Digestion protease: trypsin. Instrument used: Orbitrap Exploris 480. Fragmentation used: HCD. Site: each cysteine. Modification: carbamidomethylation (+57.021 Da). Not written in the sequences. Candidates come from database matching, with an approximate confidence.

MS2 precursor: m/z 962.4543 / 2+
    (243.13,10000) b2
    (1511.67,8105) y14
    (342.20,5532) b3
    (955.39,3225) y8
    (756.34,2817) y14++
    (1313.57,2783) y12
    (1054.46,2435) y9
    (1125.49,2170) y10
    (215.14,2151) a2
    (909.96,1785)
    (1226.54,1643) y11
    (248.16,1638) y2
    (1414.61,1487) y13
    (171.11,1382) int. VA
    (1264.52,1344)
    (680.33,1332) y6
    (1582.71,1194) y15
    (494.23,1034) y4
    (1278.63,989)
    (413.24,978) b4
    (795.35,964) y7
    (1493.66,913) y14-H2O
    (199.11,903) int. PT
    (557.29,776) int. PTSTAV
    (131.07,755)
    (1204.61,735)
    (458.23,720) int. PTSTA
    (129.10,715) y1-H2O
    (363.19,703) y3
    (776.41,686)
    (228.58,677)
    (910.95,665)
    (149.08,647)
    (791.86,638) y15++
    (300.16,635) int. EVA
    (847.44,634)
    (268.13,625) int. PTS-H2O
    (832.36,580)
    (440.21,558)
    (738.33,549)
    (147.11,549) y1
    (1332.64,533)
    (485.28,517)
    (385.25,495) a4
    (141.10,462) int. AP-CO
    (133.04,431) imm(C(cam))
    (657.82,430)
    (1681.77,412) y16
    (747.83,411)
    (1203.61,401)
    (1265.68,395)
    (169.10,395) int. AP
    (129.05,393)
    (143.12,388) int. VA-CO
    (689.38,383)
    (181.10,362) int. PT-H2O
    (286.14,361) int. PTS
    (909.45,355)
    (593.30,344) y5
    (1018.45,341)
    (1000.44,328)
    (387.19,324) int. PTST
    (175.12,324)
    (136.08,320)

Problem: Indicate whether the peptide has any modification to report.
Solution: Nope.

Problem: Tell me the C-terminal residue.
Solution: Residue: lysine (K).

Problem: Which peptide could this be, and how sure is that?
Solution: LEVAPTSTAVCDSVMDTK (confident)

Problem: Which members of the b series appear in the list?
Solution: b2, b3 and b4.

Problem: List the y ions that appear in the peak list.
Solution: y1, y2, y3, y4, y5, y6, y7, y8, y9, y10, y11, y12, y13, y14, y15 and y16.

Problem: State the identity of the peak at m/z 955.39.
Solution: That peak, m/z 955.39, is y8: the last 8 residues (CDSVMDTK), charge 1+.